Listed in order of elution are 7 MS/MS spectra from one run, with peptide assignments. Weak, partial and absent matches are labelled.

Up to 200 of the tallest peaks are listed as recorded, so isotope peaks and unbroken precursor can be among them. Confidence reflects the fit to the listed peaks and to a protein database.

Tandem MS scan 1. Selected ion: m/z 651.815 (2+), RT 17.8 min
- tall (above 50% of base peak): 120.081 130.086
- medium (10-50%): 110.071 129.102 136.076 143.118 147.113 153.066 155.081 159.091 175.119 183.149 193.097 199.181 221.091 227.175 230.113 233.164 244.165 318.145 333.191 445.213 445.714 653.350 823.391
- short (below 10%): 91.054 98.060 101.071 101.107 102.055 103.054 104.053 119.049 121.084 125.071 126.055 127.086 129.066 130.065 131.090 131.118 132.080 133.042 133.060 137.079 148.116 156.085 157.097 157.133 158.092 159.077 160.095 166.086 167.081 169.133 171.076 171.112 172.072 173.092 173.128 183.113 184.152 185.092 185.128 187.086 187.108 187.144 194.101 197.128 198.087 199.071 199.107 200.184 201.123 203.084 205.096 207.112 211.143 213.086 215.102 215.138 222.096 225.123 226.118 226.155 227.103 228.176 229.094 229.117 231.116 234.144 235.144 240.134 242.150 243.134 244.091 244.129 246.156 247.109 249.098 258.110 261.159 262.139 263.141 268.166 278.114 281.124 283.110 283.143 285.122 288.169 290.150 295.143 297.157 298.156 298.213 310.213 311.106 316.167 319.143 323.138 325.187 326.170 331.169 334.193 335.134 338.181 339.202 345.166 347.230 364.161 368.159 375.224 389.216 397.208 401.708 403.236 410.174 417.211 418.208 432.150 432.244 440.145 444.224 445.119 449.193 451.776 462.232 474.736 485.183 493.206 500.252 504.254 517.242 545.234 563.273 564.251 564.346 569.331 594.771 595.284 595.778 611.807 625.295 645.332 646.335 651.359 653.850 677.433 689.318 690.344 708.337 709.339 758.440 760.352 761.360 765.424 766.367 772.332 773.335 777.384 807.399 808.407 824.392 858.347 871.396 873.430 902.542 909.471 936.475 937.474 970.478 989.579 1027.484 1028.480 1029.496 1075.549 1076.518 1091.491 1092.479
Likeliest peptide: LPGYVM[Oxidation]YEWK isolated at M+1
Certainty: 99%
PTMs: oxidation on M6 | Theoretical neutral mass: 1300.6162 Da
Ion assignments:
| m/z | ion |
|---|---|
| 147.113 | y1 |
| 333.191 | y2 |
| 462.232 | y3 |
| 625.295 | y4 |
| 772.332 | y5 |
| 871.396 | y6 |
| 1091.491 | y8 |
| 594.771 | y9(2+) |
| 211.143 | b2 |
| 268.166 | b3 |
| 129.102 | y1-H2O |
| 130.086 | y1-NH3 |
| 316.167 | y2-NH3 |
| 444.224 | y3-H2O |
| 708.337 | y5-CH4SO |
| 807.399 | y6-CH4SO |
| 1027.484 | y8-CH4SO |
| 183.149 | a2 |
| 318.145 | internal PGY |
| 410.174 | internal YVM[Oxidation] |
| 417.211 | internal PGYV |
| 440.145 | internal M[Oxidation]YE |
| 564.251 | internal PGYVM[Oxidation] |
| 101.107 | imm(K) |
| 102.055 | imm(E) |
| 104.053 | imm(M) |
| 136.076 | imm(Y) |
| 159.091 | imm(W) |
| 131.090 | y1-NH3 iso1 |
| 137.079 | imm(Y) iso1 |
| 148.116 | y1 iso1 |
| 160.095 | imm(W) iso1 |
| 184.152 | a2 iso1 |
| 334.193 | y2 iso1 |
| 709.339 | y5-CH4SO iso1 |
| 773.335 | y5 iso1 |
| 808.407 | y6-CH4SO iso1 |
| 1028.480 | y8-CH4SO iso1 |

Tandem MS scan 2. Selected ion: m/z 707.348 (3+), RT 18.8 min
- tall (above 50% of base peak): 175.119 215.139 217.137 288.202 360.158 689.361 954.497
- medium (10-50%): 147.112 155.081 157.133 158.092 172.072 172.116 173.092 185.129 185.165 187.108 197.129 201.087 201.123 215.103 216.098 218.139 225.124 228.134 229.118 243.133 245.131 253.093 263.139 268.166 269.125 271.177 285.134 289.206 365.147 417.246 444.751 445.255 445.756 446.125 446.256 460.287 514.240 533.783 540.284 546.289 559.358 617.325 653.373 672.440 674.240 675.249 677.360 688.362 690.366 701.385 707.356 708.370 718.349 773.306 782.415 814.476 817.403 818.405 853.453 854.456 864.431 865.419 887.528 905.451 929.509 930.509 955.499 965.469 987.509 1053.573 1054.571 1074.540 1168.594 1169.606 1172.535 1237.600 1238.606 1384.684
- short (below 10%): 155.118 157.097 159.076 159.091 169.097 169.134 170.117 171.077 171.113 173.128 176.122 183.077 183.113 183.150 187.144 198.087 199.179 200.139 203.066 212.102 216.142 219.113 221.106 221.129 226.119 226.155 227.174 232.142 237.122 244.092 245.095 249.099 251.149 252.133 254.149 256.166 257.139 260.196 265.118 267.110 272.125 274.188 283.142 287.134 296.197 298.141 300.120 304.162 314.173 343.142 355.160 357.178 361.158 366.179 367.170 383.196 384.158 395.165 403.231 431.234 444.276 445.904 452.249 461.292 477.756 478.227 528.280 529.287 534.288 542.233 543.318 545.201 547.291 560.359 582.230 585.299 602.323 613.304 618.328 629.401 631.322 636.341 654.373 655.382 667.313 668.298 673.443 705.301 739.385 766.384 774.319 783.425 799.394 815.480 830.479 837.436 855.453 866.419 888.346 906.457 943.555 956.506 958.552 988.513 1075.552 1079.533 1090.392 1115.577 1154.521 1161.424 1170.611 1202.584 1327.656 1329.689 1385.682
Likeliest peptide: ELVGAEHFYSGIEAGE[Methyl]LER
Certainty: 55%
Ion assignments:
| m/z | ion |
|---|---|
| 175.119 | y1 |
| 304.162 | y2 |
| 417.246 | y3 |
| 617.325 | y5 |
| 688.362 | y6 |
| 817.403 | y7 |
| 987.509 | y9 |
| 1074.540 | y10 |
| 1237.600 | y11 |
| 1384.684 | y12 |
| 243.133 | b2 |
| 158.092 | y1-NH3 |
| 287.134 | y2-NH3 |
| 799.394 | y7-H2O |
| 225.124 | b2-H2O |
| 452.249 | b5-H2O |
| 718.349 | b7-H2O |
| 865.419 | b8-H2O |
| 1172.535 | b11-H2O |
| 215.139 | a2 |
| 228.134 | internal VGA |
| 272.125 | internal AGE[Methyl] |
| 314.173 | internal IEA |
| 357.178 | internal VGAE |
| 395.165 | internal GAEH |
| 176.122 | y1 iso1 |
| 216.142 | a2 iso1 |
| 618.328 | y5 iso1 |
| 818.405 | y7 iso1 |
| 866.419 | b8-H2O iso1 |
| 988.513 | y9 iso1 |
| 1075.552 | y10 iso1 |
| 1238.606 | y11 iso1 |
| 1385.682 | y12 iso1 |

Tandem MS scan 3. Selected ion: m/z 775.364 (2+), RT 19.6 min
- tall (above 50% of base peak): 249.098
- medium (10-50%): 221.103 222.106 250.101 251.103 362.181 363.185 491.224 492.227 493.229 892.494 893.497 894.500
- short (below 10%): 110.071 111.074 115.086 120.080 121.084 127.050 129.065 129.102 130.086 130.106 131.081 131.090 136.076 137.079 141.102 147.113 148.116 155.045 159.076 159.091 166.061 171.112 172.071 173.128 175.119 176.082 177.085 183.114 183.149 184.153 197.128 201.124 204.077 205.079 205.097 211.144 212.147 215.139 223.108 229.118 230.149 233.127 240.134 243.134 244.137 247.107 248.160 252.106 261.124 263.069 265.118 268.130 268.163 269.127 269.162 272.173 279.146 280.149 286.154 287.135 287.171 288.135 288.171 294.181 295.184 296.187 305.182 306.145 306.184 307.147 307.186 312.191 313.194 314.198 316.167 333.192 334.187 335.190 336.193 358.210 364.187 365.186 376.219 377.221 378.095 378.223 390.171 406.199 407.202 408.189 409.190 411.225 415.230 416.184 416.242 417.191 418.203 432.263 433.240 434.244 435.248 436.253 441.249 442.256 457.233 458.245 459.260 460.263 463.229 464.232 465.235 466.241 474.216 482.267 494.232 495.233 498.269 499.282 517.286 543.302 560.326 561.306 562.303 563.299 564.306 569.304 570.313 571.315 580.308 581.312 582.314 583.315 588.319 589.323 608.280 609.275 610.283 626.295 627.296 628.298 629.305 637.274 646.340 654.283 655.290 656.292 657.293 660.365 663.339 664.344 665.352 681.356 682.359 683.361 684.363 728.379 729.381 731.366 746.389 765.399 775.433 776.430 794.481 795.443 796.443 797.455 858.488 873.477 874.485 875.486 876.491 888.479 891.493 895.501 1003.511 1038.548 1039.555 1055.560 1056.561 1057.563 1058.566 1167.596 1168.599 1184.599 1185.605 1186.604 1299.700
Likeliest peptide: GNLDM[Oxidation]DDIVQ[Deamidated]VWK
Certainty: 85%
PTMs: oxidation on M5 and deamidation on Q10 | Theoretical neutral mass: 1548.7130 Da
Ion assignments:
| m/z | ion |
|---|---|
| 147.113 | y1 |
| 333.192 | y2 |
| 432.263 | y3 |
| 561.306 | y4 |
| 660.365 | y5 |
| 888.479 | y7 |
| 1003.511 | y8 |
| 172.071 | b2 |
| 129.102 | y1-H2O |
| 130.086 | y1-NH3 |
| 316.167 | y2-NH3 |
| 415.230 | y3-NH3 |
| 155.045 | b2-NH3 |
| 268.130 | b3-NH3 |
| 159.091 | imm(W) |
| 130.106 | y1-H2O iso1 |
| 131.090 | y1-NH3 iso1 |
| 148.116 | y1 iso1 |

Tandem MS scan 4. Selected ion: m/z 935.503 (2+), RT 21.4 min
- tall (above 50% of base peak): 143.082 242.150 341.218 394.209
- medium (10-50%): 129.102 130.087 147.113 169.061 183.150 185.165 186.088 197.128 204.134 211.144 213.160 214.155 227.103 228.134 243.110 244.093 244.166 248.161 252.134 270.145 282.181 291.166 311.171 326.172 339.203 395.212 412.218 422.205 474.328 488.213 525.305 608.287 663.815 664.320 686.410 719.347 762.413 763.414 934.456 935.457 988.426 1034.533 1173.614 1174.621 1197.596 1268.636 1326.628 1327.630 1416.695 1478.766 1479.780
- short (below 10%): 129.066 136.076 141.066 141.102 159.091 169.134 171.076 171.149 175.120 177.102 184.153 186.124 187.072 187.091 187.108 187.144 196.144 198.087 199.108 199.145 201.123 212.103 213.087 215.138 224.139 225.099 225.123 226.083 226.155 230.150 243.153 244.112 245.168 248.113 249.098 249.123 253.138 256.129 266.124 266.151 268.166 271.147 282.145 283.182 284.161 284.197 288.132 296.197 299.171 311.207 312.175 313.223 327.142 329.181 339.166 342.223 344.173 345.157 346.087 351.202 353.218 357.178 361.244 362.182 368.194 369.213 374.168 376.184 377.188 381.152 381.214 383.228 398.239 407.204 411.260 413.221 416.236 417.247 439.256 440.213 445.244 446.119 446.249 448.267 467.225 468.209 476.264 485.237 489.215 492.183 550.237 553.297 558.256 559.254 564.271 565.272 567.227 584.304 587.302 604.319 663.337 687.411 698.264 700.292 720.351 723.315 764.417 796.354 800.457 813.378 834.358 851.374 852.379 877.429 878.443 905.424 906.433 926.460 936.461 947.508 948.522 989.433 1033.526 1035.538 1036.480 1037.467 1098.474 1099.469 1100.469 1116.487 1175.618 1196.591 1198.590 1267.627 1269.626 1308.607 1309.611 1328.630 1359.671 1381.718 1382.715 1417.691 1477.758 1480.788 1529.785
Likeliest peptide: not identified

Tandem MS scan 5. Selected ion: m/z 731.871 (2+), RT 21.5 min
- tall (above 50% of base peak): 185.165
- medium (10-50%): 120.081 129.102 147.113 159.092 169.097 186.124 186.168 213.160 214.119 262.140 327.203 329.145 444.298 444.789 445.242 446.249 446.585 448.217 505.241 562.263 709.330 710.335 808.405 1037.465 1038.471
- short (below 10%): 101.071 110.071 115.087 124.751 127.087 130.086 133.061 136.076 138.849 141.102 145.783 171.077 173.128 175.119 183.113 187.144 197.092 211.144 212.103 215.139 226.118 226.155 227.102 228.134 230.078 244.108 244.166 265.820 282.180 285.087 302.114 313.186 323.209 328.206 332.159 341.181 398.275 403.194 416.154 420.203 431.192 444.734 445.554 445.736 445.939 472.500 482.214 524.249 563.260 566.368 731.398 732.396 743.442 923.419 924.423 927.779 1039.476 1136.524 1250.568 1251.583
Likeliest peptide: LVNVNDAFGGWE[Methyl]K
Certainty: 75%
Ion assignments:
| m/z | ion |
|---|---|
| 147.113 | y1 |
| 808.405 | y7 |
| 923.419 | y8 |
| 1037.465 | y9 |
| 1136.524 | y10 |
| 1250.568 | y11 |
| 213.160 | b2 |
| 327.203 | b3 |
| 129.102 | y1-H2O |
| 130.086 | y1-NH3 |
| 185.165 | a2 |
| 313.186 | internal VNV |
| 329.145 | internal VND |
| 120.081 | imm(F) |
| 159.092 | imm(W) |
| 186.168 | a2 iso1 |
| 328.206 | b3 iso1 |
| 924.423 | y8 iso1 |
| 1038.471 | y9 iso1 |
| 1039.476 | y9 iso2 |
| 1251.583 | y11 iso1 |

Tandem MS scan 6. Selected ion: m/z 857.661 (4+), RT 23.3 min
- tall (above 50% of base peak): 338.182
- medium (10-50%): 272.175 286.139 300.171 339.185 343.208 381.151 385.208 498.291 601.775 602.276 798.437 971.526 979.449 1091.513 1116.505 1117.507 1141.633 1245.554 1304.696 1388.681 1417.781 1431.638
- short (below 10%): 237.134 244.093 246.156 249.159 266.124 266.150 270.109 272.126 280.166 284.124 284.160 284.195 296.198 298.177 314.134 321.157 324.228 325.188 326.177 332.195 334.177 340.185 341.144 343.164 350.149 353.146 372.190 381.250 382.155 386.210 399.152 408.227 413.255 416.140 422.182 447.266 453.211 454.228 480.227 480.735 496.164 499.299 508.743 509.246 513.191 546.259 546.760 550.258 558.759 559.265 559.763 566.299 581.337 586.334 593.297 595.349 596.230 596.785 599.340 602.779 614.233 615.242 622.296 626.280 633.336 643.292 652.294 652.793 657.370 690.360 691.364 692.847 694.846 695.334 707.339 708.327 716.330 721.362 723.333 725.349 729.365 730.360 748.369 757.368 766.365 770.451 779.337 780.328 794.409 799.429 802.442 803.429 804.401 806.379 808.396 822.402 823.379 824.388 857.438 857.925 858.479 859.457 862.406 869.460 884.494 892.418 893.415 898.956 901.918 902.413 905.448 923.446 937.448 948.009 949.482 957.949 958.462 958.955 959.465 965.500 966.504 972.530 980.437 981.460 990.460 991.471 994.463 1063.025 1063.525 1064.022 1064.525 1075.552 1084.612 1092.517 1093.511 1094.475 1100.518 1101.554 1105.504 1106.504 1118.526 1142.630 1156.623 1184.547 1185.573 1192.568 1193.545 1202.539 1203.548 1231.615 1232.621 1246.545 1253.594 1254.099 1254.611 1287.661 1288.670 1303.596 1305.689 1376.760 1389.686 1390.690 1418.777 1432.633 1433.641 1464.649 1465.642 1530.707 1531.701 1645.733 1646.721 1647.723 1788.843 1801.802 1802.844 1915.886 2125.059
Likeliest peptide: TPN[Deamidated]GENPLVHGADPILGVDVWEHSYYIDYR
Certainty: 90%
PTMs: deamidation on N3 | Theoretical neutral mass: 3426.6157 Da
Ion assignments:
| m/z | ion |
|---|---|
| 338.182 | y2 |
| 453.211 | y3 |
| 566.299 | y4 |
| 729.365 | y5 |
| 892.418 | y6 |
| 979.449 | y7 |
| 1116.505 | y8 |
| 558.759 | y8(2+) |
| 1245.554 | y9 |
| 1431.638 | y10 |
| 716.330 | y10(2+) |
| 1530.707 | y11 |
| 1645.733 | y12 |
| 823.379 | y12(2+) |
| 1801.802 | y14 |
| 957.949 | y15(2+) |
| 2125.059 | y17 |
| 1063.025 | y17(2+) |
| 1184.547 | y20(2+) |
| 314.134 | b3 |
| 614.233 | b6 |
| 923.446 | b9 |
| 559.265 | b11(2+) |
| 1303.596 | b13 |
| 652.294 | b13(2+) |
| 757.368 | b15(2+) |
| 949.482 | b19(2+) |
| 321.157 | y2-NH3 |
| 353.146 | b4-H2O |
| 596.230 | b6-H2O |
| 806.379 | b8-H2O |
| 905.448 | b9-H2O |
| 1100.518 | b11-NH3 |
| 550.258 | b11-H2O(2+) |
| 643.292 | b13-H2O(2+) |
| 748.369 | b15-H2O(2+) |
| 286.139 | a3 |
| 244.093 | internal GAD |
| 266.124 | internal HGA |
| 270.109 | internal PN[Deamidated]G |
| 272.126 | internal GVD |
| 284.124 | internal ADP |
| 284.195 | internal ILG |
| 324.228 | internal PIL |
| 325.188 | internal NPL |
| 341.144 | internal ENP |
| 381.151 | internal HGAD |
| 381.250 | internal PILG |
| 385.208 | internal LGVD |
| 399.152 | internal PN[Deamidated]GE |
| 416.140 | internal N[Deamidated]GEN |
| 454.228 | internal ENPL |
| 513.191 | internal PN[Deamidated]GEN |
| 595.349 | internal PILGVD |
| 339.185 | y2 iso1 |
| 340.185 | y2 iso2 |
| 382.155 | internal HGAD iso1 |
| 386.210 | internal LGVD iso1 |
| 559.763 | b11(2+) iso1 |
| 615.242 | b6 iso1 |
| 652.793 | b13(2+) iso1 |
| 893.415 | y6 iso1 |
| 1063.525 | y17(2+) iso1 |
| 1064.022 | y17(2+) iso2 |
| 1064.525 | y17(2+) iso3 |
| 1117.507 | y8 iso1 |
| 1432.633 | y10 iso1 |
| 1433.641 | y10 iso2 |
| 1531.701 | y11 iso1 |

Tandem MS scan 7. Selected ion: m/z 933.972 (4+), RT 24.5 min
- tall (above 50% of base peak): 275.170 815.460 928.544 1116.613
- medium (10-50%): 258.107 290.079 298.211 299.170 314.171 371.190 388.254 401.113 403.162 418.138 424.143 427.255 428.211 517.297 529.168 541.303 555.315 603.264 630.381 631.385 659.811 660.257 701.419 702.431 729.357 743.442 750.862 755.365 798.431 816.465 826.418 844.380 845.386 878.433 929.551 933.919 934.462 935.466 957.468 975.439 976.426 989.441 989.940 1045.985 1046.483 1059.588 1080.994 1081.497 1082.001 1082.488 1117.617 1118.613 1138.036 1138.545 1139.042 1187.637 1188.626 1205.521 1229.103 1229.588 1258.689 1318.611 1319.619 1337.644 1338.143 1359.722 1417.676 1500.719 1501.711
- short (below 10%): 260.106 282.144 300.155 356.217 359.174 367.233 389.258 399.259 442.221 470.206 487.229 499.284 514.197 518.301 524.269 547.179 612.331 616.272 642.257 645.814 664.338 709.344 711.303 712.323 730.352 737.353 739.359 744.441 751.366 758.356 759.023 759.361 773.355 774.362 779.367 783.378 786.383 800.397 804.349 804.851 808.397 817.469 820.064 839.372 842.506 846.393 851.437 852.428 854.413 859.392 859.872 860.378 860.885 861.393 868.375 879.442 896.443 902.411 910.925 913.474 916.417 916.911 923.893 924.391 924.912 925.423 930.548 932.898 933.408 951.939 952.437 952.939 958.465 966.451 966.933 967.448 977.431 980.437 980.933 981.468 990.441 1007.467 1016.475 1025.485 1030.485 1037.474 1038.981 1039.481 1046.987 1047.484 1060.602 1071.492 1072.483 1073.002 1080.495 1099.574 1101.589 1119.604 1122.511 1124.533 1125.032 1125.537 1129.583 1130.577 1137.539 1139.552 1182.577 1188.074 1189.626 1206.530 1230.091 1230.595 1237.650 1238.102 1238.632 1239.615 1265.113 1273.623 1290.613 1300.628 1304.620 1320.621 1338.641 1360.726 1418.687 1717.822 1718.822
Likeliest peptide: ALIEQC[Propionamide]DIPVFHDDQHGTAIVTAAGMINALEIAGK
Certainty: 90%
PTMs: propionamide on C6 | Theoretical neutral mass: 3731.8651 Da
Ion assignments:
| m/z | ion |
|---|---|
| 275.170 | y3 |
| 388.254 | y4 |
| 517.297 | y5 |
| 630.381 | y6 |
| 701.419 | y7 |
| 815.460 | y8 |
| 928.544 | y9 |
| 1059.588 | y10 |
| 1116.613 | y11 |
| 1187.637 | y12 |
| 1258.689 | y13 |
| 1359.722 | y14 |
| 298.211 | b3 |
| 427.255 | b4 |
| 555.315 | b5 |
| 729.357 | b6 |
| 844.380 | b7 |
| 957.468 | b8 |
| 966.933 | b16(2+) |
| 1045.985 | b18(2+) |
| 1081.497 | b19(2+) |
| 1138.036 | b20(2+) |
| 759.023 | b20(3+) |
| 1238.102 | b22(2+) |
| 1273.623 | b23(2+) |
| 1337.644 | b25(2+) |
| 499.284 | y5-H2O |
| 798.431 | y8-NH3 |
| 1099.574 | y11-NH3 |
| 712.323 | b6-NH3 |
| 1072.483 | b19-H2O(2+) |
| 1073.002 | b19-NH3(2+) |
| 1229.103 | b22-H2O(2+) |
| 1229.588 | b22-NH3(2+) |
| 1265.113 | b23-NH3(2+) |
| 1300.628 | b24-NH3(2+) |
| 399.259 | a4 |
| 258.107 | internal EQ |
| 260.106 | internal AGM |
| 290.079 | internal C[Propionamide]D |
| 299.170 | internal INA |
| 314.171 | internal ALE |
| 356.217 | internal LIE |
| 359.174 | internal MIN |
| 371.190 | internal IEQ |
| 403.162 | internal C[Propionamide]DI |
| 418.138 | internal QC[Propionamide]D |
| 428.211 | internal NALE |
| 547.179 | internal EQC[Propionamide]D |
| 711.303 | internal PVFHDD |
| 389.258 | y4 iso1 |
| 518.301 | y5 iso1 |
| 631.385 | y6 iso1 |
| 759.361 | b20(3+) iso1 |
| 816.465 | y8 iso1 |
| 817.469 | y8 iso2 |
| 845.386 | b7 iso1 |
| 846.393 | b7 iso2 |
| 929.551 | y9 iso1 |
| 930.548 | y9 iso2 |
| 958.465 | b8 iso1 |
| 1046.483 | b18(2+) iso1 |
| 1046.987 | b18(2+) iso2 |
| 1047.484 | b18(2+) iso3 |
| 1082.001 | b19(2+) iso1 |
| 1117.617 | y11 iso1 |
| 1118.613 | y11 iso2 |
| 1138.545 | b20(2+) iso1 |
| 1139.042 | b20(2+) iso2 |
| 1139.552 | b20(2+) iso3 |
| 1230.091 | b22-NH3(2+) iso1 |
| 1230.595 | b22-NH3(2+) iso2 |
| 1338.143 | b25(2+) iso1 |
| 1338.641 | b25(2+) iso2 |
| 1360.726 | y14 iso1 |

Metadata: Proteins were subjected to digestion with trypsin. Data were collected with HCD fragmentation on Q Exactive.